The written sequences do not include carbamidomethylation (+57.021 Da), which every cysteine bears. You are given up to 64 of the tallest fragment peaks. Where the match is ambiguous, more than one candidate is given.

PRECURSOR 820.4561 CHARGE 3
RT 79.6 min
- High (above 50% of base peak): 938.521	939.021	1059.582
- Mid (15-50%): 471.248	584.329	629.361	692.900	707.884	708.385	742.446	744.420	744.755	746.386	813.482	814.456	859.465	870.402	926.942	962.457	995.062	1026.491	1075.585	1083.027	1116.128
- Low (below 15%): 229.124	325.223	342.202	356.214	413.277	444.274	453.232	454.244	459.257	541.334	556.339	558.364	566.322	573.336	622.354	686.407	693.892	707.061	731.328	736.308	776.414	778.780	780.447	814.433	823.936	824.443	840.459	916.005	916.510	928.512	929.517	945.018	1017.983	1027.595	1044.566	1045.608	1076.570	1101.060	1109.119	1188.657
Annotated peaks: 939.021 is y17(2+) iso1, 938.521 is y17(2+), 1059.582 is y19(2+), 744.755 is y20(3+) iso1, 814.456 is precursor-H2O(3+), 471.248 is b4, 995.062 is y18(2+), 708.385 is y13(2+) iso1, 629.361 is y6, 1116.128 is y20(2+), 813.482 is y8, 707.884 is y13(2+), 584.329 is b5, 1075.585 is y10, 742.446 is y7, 744.420 is y20(3+), 859.465 is b15(2+), 692.900 is b12(2+), 1027.595 is b9-H2O, 1188.657 is y11, 342.202 is b3, 459.257 is y4, 453.232 is b4-H2O, 929.517 is y17-H2O(2+), 824.443 is b14(2+) iso1, 916.510 is b16(2+) iso1, 1045.608 is b9, 325.223 is int. PVK, 823.936 is b14(2+), 928.512 is y9, 776.414 is y14(2+), 780.447 is b7, 916.005 is b16(2+), 1044.566 is b19(2+), 566.322 is b5-H2O, 840.459 is y15(2+)
Match: EVIELPVKHPELFDALGISQPK
Chance of being right: 99%
Runners-up: none
Calculated monoisotopic mass: 2458.3472 Da
Order not fixed by the main ion series: E1-V2, P6-V7, P10-E11, G17-I18, Q20-K22

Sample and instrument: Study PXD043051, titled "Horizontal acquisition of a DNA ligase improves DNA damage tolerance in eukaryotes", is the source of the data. The material is from Adineta vaga. Conditions of this sample: material: whole animal soluble protein extract. Protease: trypsin. Acquisition instrument: timsTOF Pro.